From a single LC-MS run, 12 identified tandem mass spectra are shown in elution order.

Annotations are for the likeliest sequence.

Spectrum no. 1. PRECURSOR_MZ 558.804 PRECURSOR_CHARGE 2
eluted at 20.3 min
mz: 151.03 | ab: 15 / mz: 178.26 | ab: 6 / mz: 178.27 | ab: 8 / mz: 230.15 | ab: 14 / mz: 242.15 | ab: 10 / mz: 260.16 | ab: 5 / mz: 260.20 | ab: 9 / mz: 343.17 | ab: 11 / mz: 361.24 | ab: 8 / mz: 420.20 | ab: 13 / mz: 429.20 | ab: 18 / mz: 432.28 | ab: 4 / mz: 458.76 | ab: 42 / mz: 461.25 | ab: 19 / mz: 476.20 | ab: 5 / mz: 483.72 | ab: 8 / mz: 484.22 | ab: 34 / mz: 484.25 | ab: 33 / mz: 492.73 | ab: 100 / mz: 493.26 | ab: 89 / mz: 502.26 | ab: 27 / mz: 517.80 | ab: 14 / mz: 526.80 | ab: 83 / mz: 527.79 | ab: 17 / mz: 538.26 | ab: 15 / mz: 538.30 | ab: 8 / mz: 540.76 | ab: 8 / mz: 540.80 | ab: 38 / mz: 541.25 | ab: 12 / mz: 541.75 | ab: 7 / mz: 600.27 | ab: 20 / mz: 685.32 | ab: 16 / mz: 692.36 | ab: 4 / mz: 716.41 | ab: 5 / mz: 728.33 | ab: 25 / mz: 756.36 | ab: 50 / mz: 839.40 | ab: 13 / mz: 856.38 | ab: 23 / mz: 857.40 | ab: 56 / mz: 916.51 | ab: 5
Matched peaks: y2 (260.20), y3 (361.24), y4 (432.28), y6 (716.41), b4 (538.26), b5 (685.32), b5++ (343.17), b6 (756.36), b7 (857.40), b7++ (429.20), b8++ (493.26), b6-CH4SO (692.36), b7-H2O (839.40), b7-H2O++ (420.20), b8-H2O++ (484.25), p-CH4SO++ (526.80)
Top candidate: M[Oxidation]PRHFATKL (99%)
Calculated monoisotopic mass: 1115.5910 Da
Bonds covered: 6 of 8
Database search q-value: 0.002

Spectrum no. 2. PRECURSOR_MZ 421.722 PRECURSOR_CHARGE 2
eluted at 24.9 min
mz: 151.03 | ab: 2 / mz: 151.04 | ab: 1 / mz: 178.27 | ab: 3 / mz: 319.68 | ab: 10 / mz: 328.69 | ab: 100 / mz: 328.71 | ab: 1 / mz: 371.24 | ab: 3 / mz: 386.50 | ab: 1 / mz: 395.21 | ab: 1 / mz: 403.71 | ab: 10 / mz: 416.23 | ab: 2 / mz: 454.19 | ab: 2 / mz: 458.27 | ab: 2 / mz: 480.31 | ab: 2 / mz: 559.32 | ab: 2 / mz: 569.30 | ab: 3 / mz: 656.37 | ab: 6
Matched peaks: y3 (371.24), y4 (458.27), y5 (559.32), y6 (656.37), y6++ (328.69), y6-H2O++ (319.68), b5-H2O (454.19)
Top candidate: DAPTSPRV (99%)
Calculated monoisotopic mass: 841.4294 Da
Bonds covered: 4 of 7
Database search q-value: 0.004

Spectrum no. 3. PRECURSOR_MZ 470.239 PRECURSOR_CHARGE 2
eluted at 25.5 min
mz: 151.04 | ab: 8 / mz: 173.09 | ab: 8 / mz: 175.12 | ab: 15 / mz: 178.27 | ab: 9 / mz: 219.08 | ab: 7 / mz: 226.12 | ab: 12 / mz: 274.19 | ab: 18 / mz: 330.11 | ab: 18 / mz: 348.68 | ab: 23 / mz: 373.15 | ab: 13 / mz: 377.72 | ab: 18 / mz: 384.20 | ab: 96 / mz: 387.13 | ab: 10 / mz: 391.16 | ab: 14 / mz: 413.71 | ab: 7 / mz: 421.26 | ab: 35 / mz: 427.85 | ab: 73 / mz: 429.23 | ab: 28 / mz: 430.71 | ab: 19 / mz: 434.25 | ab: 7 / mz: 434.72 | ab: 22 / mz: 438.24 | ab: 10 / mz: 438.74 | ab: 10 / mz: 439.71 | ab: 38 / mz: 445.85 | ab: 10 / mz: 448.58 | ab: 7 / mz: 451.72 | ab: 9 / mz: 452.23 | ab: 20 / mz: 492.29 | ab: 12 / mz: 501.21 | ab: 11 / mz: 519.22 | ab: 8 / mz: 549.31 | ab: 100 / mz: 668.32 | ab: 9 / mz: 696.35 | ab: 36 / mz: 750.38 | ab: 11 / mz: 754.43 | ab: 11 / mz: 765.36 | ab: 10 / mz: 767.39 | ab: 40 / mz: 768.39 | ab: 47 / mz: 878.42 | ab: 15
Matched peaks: y1 (175.12), y2 (274.19), y3 (421.26), y4 (492.29), y5 (549.31), y6 (696.35), y6++ (348.68), y7 (767.39), y7++ (384.20), y8++ (434.72), b2 (173.09), b4 (391.16), b6 (519.22), b8 (765.36), b3-H2O (226.12), b4-H2O (373.15), b6-H2O (501.21), p-CH4SO++ (438.24), AM[Oxidation] internal (219.08), p-CH4SO++ M+1 (438.74)
Top candidate: ATAM[Oxidation]GAFVR (99%)
Calculated monoisotopic mass: 938.4644 Da
Bonds covered: 8 of 8
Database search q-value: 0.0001

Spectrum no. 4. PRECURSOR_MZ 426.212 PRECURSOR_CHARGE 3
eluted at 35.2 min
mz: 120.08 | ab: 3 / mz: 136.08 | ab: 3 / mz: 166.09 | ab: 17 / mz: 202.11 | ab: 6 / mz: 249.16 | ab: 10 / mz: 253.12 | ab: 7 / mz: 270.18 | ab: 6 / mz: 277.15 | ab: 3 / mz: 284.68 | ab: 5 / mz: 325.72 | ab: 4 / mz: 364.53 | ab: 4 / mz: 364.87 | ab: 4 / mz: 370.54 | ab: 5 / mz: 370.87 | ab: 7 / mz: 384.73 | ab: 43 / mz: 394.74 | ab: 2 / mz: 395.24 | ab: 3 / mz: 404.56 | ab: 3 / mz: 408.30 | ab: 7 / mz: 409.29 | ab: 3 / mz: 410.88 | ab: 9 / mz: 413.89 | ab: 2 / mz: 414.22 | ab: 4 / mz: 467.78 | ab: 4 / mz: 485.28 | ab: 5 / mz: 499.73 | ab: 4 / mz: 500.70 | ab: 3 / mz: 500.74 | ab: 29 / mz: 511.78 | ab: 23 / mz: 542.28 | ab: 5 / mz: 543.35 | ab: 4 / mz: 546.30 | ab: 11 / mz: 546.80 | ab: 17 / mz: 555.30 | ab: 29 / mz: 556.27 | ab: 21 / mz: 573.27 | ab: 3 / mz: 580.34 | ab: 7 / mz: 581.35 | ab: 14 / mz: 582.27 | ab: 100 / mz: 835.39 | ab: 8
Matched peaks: y1 (166.09), y7++ (500.74), y8++ (582.27), b2 (277.15), y8-H2O++ (573.27), a2 (249.16), imm. F (120.08), imm. Y (136.08)
Top candidate: IYKEEREYF (90%)
Calculated monoisotopic mass: 1275.6136 Da
Bonds covered: 3 of 8
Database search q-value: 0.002

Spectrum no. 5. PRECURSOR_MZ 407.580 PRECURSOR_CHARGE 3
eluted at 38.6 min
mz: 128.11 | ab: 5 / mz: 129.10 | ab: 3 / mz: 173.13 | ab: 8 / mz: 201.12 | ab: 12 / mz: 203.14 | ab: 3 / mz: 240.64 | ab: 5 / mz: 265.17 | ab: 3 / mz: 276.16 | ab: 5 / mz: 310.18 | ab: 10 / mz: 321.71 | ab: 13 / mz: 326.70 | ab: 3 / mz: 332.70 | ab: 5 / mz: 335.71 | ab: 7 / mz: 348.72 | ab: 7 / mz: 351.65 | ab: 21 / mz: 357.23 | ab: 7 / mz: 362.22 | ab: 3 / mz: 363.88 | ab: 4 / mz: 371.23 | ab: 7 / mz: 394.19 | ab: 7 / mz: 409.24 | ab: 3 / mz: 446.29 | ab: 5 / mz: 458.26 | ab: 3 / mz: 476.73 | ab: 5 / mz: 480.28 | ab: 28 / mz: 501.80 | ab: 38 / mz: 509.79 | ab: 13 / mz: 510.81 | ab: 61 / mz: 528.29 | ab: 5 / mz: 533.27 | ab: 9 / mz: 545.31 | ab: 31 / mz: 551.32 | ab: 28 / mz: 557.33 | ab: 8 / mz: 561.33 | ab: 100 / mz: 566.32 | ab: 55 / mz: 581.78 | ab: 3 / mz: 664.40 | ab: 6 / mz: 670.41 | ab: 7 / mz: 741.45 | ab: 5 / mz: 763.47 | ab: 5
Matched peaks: y2 (310.18), y3 (409.24), y4 (480.28), y4++ (240.64), y5 (551.32), y5++ (276.16), y6 (664.40), y6++ (332.70), y7 (763.47), y8++ (446.29), y9++ (510.81), y10++ (561.33), b2 (201.12), b4 (458.26), b5 (557.33), b6 (670.41), b6++ (335.71), b7 (741.45), b7++ (371.23), y1-H2O (129.10), y9-H2O++ (501.80), b6-H2O++ (326.70), b7-H2O++ (362.22), a2 (173.13)
Top candidate: VTEKVLAAVYK (99%)
Calculated monoisotopic mass: 1219.7176 Da
Bonds covered: 9 of 10
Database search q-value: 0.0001

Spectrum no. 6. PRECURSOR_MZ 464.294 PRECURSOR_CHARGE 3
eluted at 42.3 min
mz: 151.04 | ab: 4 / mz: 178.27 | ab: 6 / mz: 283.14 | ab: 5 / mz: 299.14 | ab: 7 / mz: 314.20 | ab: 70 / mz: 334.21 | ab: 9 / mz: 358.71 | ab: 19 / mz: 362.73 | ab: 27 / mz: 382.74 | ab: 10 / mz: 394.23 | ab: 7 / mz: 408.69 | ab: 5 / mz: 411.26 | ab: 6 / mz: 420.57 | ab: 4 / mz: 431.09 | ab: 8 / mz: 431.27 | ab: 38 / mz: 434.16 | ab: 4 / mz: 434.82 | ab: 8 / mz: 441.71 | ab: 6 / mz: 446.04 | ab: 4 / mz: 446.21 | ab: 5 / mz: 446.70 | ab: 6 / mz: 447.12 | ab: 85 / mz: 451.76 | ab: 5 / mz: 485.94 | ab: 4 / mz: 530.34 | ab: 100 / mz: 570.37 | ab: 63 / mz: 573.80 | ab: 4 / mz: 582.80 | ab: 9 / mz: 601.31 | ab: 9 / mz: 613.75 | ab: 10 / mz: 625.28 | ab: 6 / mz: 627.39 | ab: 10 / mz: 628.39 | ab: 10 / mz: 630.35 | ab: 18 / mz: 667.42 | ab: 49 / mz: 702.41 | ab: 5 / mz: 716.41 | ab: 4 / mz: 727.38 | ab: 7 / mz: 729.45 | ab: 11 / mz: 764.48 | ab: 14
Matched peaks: y5 (570.37), y6 (667.42), y6++ (334.21), y7 (764.48), y7++ (382.74), y8++ (431.27), b4 (530.34), b5 (627.39), b5++ (314.20), b6++ (362.73), b7++ (411.26)
Top candidate: RIFLPPPPGIRK (90%)
Calculated monoisotopic mass: 1389.8609 Da
Bonds covered: 4 of 11
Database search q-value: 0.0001

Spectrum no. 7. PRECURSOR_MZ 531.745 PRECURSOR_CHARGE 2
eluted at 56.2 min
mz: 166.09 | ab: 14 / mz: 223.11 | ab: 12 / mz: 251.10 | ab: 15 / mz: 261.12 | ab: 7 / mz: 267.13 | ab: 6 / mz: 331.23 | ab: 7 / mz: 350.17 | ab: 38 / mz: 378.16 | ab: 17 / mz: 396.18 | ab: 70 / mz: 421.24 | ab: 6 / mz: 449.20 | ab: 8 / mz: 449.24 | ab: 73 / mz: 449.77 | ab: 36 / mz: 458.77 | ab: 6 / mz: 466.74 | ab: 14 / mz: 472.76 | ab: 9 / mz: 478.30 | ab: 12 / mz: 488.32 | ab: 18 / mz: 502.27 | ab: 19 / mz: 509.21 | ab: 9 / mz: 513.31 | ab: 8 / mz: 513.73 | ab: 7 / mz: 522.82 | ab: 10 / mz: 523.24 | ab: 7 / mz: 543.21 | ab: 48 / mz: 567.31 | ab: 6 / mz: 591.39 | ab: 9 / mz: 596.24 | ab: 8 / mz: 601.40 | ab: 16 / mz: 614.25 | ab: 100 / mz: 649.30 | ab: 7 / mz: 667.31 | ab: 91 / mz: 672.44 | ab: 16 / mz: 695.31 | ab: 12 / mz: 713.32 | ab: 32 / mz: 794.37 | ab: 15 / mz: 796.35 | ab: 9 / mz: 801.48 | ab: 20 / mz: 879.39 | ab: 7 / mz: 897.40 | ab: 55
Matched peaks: y1 (166.09), y2 (267.13), y3 (396.18), y4 (543.21), y5 (614.25), y6 (713.32), b2 (251.10), b3 (350.17), b4 (449.24), b6 (667.31), b7 (796.35), b8 (897.40), y3-H2O (378.16), y5-H2O (596.24), y6-H2O (695.31), y7-H2O (794.37), b5-H2O (502.27), b6-H2O (649.30), b8-H2O (879.39), a2 (223.11), a4 (421.24)
Top candidate: SYVVAM[Oxidation]ETF (99%)
Calculated monoisotopic mass: 1061.4739 Da
Bonds covered: 7 of 8
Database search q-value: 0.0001
Looks chimeric with: YPEAITRLV [z=2] - b2 (261.12), y4 (488.32), y5 (601.40), y6 (672.44), y7 (801.48)

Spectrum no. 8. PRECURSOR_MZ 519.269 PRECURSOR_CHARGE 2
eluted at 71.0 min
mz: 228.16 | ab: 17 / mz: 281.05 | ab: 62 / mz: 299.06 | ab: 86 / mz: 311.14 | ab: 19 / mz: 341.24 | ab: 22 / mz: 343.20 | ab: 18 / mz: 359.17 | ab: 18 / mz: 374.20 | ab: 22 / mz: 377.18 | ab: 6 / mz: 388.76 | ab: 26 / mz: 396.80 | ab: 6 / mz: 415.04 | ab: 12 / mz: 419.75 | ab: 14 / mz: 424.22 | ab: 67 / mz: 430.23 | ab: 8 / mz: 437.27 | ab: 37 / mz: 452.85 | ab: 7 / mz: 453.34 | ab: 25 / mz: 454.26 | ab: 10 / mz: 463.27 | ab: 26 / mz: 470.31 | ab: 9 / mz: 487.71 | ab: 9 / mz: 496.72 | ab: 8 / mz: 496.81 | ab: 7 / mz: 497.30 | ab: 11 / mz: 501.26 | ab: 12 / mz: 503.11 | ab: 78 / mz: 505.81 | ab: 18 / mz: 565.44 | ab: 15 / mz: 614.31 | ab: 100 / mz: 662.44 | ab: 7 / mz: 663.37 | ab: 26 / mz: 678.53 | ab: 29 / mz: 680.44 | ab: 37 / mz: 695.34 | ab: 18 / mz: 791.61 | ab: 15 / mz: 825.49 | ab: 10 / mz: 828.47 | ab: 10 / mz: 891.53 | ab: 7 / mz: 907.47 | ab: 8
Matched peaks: y3 (343.20), y4 (430.23), y6 (614.31), b2 (311.14), b3 (424.22), b6 (695.34)
Top candidate: FYLPSSPNL (99%)
Calculated monoisotopic mass: 1036.5229 Da
Bonds covered: 4 of 8
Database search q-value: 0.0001

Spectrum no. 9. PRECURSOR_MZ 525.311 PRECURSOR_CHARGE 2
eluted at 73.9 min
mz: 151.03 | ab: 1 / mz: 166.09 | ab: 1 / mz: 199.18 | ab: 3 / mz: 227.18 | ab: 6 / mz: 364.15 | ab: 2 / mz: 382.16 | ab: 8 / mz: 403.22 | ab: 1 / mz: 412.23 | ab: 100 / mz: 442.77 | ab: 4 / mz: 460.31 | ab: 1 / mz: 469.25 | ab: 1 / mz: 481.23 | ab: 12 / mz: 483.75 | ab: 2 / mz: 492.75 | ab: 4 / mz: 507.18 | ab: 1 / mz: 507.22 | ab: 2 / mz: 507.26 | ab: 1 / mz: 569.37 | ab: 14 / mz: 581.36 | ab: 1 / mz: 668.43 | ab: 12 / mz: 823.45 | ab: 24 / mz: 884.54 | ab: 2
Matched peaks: y1 (166.09), y3 (469.25), y7 (823.45), y7++ (412.23), b2 (227.18), b6 (581.36), b8 (884.54), b8++ (442.77), y7-H2O++ (403.22), a2 (199.18)
Top candidate: ILPGSLFRF (90%)
Calculated monoisotopic mass: 1048.6070 Da
Bonds covered: 3 of 8
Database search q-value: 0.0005
Looks chimeric with: ITQLIVESF [z=2] - y3 (382.16), y4 (481.23), b5 (569.37), b6 (668.43)

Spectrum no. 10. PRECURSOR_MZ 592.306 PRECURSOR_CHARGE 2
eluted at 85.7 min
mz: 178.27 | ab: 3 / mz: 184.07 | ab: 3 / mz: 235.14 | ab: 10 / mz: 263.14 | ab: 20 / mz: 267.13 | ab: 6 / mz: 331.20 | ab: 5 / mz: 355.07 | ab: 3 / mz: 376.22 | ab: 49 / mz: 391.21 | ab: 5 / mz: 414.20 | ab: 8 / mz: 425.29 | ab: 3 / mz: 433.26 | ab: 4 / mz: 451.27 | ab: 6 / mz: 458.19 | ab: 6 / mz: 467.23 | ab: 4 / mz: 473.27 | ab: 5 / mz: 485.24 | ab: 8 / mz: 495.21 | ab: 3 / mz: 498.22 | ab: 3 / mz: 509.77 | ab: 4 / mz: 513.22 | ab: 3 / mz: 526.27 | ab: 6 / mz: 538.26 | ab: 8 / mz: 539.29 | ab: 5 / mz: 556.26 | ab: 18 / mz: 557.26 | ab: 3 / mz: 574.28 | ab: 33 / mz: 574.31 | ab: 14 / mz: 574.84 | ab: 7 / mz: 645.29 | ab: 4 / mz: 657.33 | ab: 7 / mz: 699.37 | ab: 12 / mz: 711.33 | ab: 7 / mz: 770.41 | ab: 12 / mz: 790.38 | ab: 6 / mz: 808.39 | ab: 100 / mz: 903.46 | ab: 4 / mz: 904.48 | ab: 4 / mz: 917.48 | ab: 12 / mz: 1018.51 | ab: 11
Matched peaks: y2 (267.13), y3 (414.20), y4 (485.24), y6 (711.33), y7 (808.39), b2 (263.14), b3 (376.22), b4 (473.27), b6 (699.37), b7 (770.41), b8 (917.48), y4-H2O (467.23), y7-H2O (790.38), y8-H2O (903.46), a2 (235.14)
Top candidate: VYLPPEAFTF (99%)
Calculated monoisotopic mass: 1182.5961 Da
Bonds covered: 6 of 9
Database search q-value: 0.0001

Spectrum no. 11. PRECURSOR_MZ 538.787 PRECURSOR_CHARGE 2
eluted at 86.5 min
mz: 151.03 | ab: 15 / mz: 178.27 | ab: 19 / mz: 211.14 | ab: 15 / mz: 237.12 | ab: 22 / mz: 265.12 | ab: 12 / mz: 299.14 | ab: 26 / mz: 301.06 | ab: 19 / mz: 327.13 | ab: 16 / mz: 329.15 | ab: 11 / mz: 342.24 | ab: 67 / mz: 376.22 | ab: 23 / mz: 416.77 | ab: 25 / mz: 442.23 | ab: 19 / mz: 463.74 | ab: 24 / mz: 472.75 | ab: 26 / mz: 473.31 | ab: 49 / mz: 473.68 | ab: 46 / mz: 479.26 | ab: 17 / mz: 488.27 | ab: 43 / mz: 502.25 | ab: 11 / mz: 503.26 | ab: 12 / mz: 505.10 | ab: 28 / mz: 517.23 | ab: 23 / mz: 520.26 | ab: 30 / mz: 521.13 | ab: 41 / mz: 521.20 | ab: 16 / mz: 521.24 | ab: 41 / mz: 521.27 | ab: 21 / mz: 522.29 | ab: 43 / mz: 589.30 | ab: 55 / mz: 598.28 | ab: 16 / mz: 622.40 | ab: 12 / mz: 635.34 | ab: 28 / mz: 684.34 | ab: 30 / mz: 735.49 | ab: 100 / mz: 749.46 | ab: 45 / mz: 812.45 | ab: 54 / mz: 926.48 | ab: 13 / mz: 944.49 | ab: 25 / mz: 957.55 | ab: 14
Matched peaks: y2 (329.15), y3 (442.23), y4 (589.30), b5 (488.27), b6 (635.34)
Top candidate: VTSTVFLYF (90%)
Calculated monoisotopic mass: 1075.5590 Da
Bonds covered: 3 of 8
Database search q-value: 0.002

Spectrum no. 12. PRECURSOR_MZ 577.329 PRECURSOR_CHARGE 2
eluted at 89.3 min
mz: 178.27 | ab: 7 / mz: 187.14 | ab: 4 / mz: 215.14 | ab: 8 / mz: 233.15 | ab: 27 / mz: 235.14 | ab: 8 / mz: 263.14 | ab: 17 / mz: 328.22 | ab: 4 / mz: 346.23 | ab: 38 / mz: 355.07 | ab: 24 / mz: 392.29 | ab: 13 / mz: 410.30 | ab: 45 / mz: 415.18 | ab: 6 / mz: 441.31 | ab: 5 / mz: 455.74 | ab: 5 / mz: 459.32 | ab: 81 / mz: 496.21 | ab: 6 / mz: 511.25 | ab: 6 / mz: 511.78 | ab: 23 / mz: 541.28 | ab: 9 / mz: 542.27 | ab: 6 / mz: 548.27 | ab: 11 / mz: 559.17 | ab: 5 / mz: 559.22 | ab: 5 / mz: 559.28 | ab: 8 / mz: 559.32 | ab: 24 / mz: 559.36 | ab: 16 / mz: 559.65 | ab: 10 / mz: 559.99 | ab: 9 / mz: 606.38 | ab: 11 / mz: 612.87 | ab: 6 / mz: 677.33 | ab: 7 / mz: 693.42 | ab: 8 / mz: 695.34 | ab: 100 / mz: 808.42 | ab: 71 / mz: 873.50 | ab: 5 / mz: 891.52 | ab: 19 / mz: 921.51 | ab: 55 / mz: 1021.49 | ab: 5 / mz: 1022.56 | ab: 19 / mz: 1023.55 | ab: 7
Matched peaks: y2 (233.15), y3 (346.23), y4 (459.32), y5 (606.38), y6 (693.42), y8 (891.52), b2 (263.14), b5 (548.27), b6 (695.34), b7 (808.42), b8 (921.51), b9 (1022.56), y2-H2O (215.14), y3-H2O (328.22), y4-H2O (441.31), y8-H2O (873.50), b6-H2O (677.33), a2 (235.14)
Top candidate: VYPTSFIITI (99%)
Calculated monoisotopic mass: 1152.6431 Da
Bonds covered: 7 of 9
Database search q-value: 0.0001

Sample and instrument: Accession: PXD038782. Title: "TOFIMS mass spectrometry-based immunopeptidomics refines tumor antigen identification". Material from Homo sapiens was analysed. HLA class I and II immunoaffinity purification (W6/32, Tü39, L243); peptides analysed in technical replicates on nanoElute-timsTOF Pro in PASEF mode with CID, or on Ultimate 3000-Orbitrap Fusion Lumos with CID/HCD, 90 min gradient. These are peptides measured without any protease digest. Fragmentation used: CID.